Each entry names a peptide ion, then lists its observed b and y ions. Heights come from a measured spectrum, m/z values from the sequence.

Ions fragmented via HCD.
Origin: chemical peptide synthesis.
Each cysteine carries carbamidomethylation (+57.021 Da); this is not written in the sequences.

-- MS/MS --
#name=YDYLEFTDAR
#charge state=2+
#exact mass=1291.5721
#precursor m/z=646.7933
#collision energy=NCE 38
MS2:
(175.1190 156) <y1>
(246.1561 1000) <y2>
(279.0975 549) <b2>
(305.1532 3) <y5^2>
(361.1830 57) <y3>
(442.1609 103) <b3>
(462.2307 86) <y4>
(555.2449 4) <b4>
(609.2991 312) <y5>
(738.3417 428) <y6>
(851.4258 241) <y7>
(1014.4891 147) <y8>
(1129.5160 80) <y9>

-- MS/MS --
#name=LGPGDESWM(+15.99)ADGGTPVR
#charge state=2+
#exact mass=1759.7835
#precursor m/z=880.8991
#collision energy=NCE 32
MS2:
(171.1128 15) <b2>
(175.1190 196) <y1>
(274.1874 18) <y2>
(325.1870 31) <b4>
(371.2401 462) <y3>
(440.2140 104) <b5>
(472.2878 80) <y4>
(529.3093 76) <y5>
(569.2566 18) <b6>
(586.3307 1000) <y6>
(656.2886 19) <b7>
(701.3577 385) <y7>
(772.3948 670) <y8>
(795.8463 926) <y15^2>
(824.3570 334) <y16^2>
(842.3679 16) <b8>
(919.4302 396) <y9>
(989.4033 12) <b9>
(1105.5095 299) <y10>
(1192.5415 431) <y11>
(1321.5841 192) <y12>
(1436.6111 90) <y13>
(1493.6326 153) <y14>
(1590.6853 33) <y15>

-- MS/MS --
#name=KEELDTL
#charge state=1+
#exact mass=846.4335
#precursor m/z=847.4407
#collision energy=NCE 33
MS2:
(132.1019 107) <y1>
(233.1496 233) <y2>
(258.1448 393) <b2>
(348.1765 119) <y3>
(387.1874 682) <b3>
(500.2715 902) <b4>
(615.2985 1000) <b5>
(716.3461 565) <b6>

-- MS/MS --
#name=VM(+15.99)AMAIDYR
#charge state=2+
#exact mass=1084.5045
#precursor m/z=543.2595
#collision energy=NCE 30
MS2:
(175.1190 49) <y1>
(247.1111 237) <b2>
(318.1482 241) <b3>
(338.1823 618) <y2>
(449.1887 26) <b4>
(453.2092 67) <y3>
(493.7253 44) <y8^2>
(520.2258 16) <b5>
(566.2933 95) <y4>
(637.3304 279) <y5>
(768.3709 289) <y6>
(839.4080 1000) <y7>
(986.4434 52) <y8>

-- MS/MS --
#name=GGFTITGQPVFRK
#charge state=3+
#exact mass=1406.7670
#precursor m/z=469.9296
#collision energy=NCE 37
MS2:
(115.0502 36) <b2>
(147.1128 28) <y1>
(262.1186 59) <b3>
(303.2139 39) <y2>
(323.7054 134) <y5^2>
(363.1663 53) <b4>
(416.2454 24) <y7^2>
(450.2823 185) <y3>
(466.7693 73) <y8^2>
(523.3113 19) <y9^2>
(549.3508 124) <y4>
(573.8351 7) <y10^2>
(646.4035 1000) <y5>
(774.4621 36) <y6>
(831.4835 227) <y7>
(932.5312 371) <y8>
(1045.6152 14) <y9>

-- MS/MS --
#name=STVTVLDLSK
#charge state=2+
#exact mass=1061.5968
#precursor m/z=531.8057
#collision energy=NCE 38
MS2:
(147.1128 313) <y1>
(189.0870 593) <b2>
(234.1448 472) <y2>
(288.1554 42) <b3>
(347.2289 481) <y3>
(389.2031 84) <b4>
(462.2558 499) <y4>
(575.3399 651) <y5>
(674.4083 447) <y6>
(775.4560 1000) <y7>
(874.5244 255) <y8>

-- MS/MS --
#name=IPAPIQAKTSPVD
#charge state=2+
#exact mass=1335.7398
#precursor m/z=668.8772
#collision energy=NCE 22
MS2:
(134.0448 11) <y1>
(211.1441 201) <b2>
(233.1132 7) <y2>
(282.1812 401) <b3>
(330.1660 260) <y3>
(379.2340 25) <b4>
(417.1980 37) <y4>
(479.7638 8) <y9^2>
(492.3181 40) <b5>
(518.2457 21) <y5>
(528.2902 433) <y10^2>
(552.8242 38) <b11^2>
(563.8088 355) <y11^2>
(602.3585 416) <b12^2>
(612.3351 1000) <y12^2>
(620.3766 60) <b6>
(646.3406 55) <y6>
(691.4138 46) <b7>
(717.3777 57) <y7>
(819.5087 22) <b8>
(845.4363 39) <y8>
(920.5564 23) <b9>
(958.5204 22) <y9>
(1007.5884 108) <b10>
(1055.5731 242) <y10>
(1126.6102 110) <y11>

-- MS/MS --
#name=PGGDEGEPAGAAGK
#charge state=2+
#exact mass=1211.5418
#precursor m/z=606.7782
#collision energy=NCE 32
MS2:
(147.1128 214) <y1>
(155.0815 292) <b2>
(204.1343 370) <y2>
(275.1714 357) <y3>
(327.1299 397) <b4>
(403.2299 188) <y5>
(571.3198 1000) <y7>
(642.2366 464) <b7>
(757.3839 520) <y9>
(1009.4221 214) <b12>
(1115.4963 597) <y13>

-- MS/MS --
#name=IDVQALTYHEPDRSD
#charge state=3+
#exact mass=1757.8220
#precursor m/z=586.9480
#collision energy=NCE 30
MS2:
(134.0448 177) <y1>
(221.0768 62) <y2>
(229.1183 667) <b2>
(328.1867 38) <b3>
(377.1779 107) <y3>
(428.1832 134) <y7^2>
(456.2453 67) <b4>
(509.7149 120) <y8^2>
(527.2824 87) <b5>
(560.2387 277) <y9^2>
(589.2576 544) <y5>
(616.7808 338) <y10^2>
(652.2993 1000) <y11^2>
(716.3286 519) <y12^2>
(718.3002 281) <y6>
(765.8628 760) <y13^2>
(823.3763 842) <y14^2>
(855.3591 220) <y7>
(1018.4225 153) <y8>
(1119.4701 199) <y9>